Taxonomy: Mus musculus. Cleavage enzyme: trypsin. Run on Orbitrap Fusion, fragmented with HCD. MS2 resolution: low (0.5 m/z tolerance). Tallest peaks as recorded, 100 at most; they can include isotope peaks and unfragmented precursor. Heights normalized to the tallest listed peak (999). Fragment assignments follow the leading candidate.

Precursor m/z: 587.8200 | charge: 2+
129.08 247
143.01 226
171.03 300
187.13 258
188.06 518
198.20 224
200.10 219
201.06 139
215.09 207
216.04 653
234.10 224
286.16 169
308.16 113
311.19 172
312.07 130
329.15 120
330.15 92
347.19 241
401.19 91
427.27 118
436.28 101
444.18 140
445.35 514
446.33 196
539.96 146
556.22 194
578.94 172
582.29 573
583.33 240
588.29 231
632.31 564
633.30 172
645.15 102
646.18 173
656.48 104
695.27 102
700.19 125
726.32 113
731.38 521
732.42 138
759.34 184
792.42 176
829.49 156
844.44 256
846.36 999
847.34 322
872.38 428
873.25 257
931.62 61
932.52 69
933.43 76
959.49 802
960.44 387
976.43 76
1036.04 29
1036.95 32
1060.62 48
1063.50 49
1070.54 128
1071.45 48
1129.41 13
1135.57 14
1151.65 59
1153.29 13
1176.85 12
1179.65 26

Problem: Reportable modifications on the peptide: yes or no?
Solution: Modifications to report: none.

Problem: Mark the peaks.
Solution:
846.36 → y8
959.49 → y9
216.04 → b2
582.29 → b6-H2O
632.31 → y6
731.38 → y7
188.06 → a2
960.44 → y9 13C
847.34 → y8 13C
129.08 → y1-H2O
347.19 → y3
583.33 → b6-H2O 13C
234.10 → y2
578.94 → prec-H2O++
311.19 → b3-H2O
633.30 → y6 13C
444.18 → b4
732.42 → y7 13C
329.15 → b3
427.27 → b4-NH3
1060.62 → y10

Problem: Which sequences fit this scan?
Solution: NTLDVGEVLSK
Est. probability: 0.99

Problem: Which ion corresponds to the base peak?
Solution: m/z 846.36 is labelled y8, which refers to the last 8 residues (DVGEVLSK), charge 1+.